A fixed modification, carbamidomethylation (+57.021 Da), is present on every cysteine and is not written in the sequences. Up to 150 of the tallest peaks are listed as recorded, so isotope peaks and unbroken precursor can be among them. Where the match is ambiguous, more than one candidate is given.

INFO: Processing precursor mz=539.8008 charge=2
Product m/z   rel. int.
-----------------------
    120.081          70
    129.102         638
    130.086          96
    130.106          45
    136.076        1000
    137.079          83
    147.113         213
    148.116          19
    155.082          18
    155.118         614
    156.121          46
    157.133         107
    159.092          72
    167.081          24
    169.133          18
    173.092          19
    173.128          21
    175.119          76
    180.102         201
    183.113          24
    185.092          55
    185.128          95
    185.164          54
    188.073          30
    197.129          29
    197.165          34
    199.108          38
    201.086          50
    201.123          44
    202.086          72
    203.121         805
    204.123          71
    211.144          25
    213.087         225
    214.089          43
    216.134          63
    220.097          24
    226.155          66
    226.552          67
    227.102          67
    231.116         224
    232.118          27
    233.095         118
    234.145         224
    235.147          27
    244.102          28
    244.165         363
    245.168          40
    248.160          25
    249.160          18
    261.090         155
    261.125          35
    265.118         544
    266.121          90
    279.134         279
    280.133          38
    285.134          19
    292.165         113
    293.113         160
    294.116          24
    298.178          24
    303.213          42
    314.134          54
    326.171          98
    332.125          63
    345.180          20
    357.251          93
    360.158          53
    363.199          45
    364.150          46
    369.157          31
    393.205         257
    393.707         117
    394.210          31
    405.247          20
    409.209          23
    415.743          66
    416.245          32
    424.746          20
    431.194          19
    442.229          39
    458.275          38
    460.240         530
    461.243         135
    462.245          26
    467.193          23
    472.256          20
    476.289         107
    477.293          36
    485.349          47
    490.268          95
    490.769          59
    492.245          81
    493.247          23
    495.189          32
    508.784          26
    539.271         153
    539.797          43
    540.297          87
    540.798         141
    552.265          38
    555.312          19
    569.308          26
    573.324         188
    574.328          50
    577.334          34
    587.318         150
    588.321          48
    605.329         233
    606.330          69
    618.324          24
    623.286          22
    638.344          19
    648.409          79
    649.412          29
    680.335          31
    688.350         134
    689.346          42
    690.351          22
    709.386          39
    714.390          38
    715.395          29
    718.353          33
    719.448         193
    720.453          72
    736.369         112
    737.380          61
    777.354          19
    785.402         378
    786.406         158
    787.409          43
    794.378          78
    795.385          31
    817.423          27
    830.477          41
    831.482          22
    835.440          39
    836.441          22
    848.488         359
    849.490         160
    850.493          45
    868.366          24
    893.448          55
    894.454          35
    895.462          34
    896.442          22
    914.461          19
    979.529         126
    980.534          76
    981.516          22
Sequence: VMEAYKLPK - 99%
Molecular formula: C50H83N11O13S
Theoretical neutral mass: 1077.5893 Da
Bond coverage: 8 of 8
Source protein: Methenyl tetrahydrofolate cyclohydrolase (Ferpe_1443, H9UDC1)
Organism: Fervidobacterium pennivorans
Order taken from the database: none
Peak annotations: 136.076: imm. Y, 203.121: a2+, 129.102: y1-H2O+, 244.165: y2+, 848.488: y7+, 231.116: b2+, 147.113: y1+, 719.448: y6+, 849.490: y7+ iso1, 979.529: y8+, 476.289: internal AYKL, 130.086: y1-NH3+, 490.268: y8++, 357.251: y3+, 137.079: imm. Y iso1, 492.245: internal EAYK, 648.409: y5+, 980.534: y8+ iso1, 720.453: y6+ iso1, 204.123: a2+ iso1, 226.155: y2-H2O+, 415.743: y7-H2O++, 332.125: internal MEA, 490.769: y8++ iso1, 360.158: b3+, 485.349: y4+, 364.150: internal EAY, 850.493: y7+ iso2, 130.106: y1-H2O+ iso1, 830.477: y7-H2O+, 245.168: y2+ iso1, 835.440: b7+, 477.293: internal AYKL iso1, 416.245: y7-H2O++ iso1, 495.189: internal MEAY, 649.412: y5+ iso1, 232.118: b2+ iso1, 817.423: b7-H2O+, 493.247: internal EAYK iso1, 831.482: y7-H2O+ iso1, 836.441: b7+ iso1, 424.746: y7++, 405.247: internal YKL, 431.194: b4+, 148.116: y1+ iso1

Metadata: Sample source (organism): Fervidobacterium pennivorans DSM 9078. Sample conditions: strain: DSM 9078; genome: CP003260. The digest was prepared with trypsin. Data acquired on Orbitrap Exploris 480.